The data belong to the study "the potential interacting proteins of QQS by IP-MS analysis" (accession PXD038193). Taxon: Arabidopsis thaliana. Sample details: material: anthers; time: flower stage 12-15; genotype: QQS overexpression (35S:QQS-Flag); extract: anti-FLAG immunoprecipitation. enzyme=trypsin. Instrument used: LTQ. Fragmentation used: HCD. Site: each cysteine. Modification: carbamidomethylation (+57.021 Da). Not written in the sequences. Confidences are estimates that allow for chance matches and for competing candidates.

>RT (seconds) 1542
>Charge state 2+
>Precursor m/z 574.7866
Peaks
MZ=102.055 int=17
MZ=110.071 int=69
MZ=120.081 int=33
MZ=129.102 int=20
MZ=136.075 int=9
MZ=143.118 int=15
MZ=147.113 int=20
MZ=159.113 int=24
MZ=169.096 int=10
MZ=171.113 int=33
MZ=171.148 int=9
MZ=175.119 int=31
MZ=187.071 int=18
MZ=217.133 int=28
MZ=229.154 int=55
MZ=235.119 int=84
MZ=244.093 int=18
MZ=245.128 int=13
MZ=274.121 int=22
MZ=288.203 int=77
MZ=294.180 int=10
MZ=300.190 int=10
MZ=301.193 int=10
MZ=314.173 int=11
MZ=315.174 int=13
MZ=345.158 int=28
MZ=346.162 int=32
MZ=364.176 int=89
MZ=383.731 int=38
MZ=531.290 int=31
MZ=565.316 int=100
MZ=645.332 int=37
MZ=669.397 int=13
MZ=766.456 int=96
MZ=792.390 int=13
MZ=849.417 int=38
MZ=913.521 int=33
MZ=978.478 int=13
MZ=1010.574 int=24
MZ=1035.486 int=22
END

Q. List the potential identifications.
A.
#1 LGEGFNGADLR (99%)

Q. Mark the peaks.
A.
102.055  imm. E
120.081  imm. F
143.118  a2
171.113  b2
175.119  y1
244.093  int. GEG
288.203  y2
531.290  y5
645.332  y6
849.417  y8
1035.486  y10

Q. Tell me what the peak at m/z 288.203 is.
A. mz=288.203; ion=y2; description=the last 2 residues (LR), charge 1+

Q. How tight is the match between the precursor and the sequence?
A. The expected m/z is 574.7884, making the error -3.1 ppm.

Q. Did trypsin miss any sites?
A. Count: 0.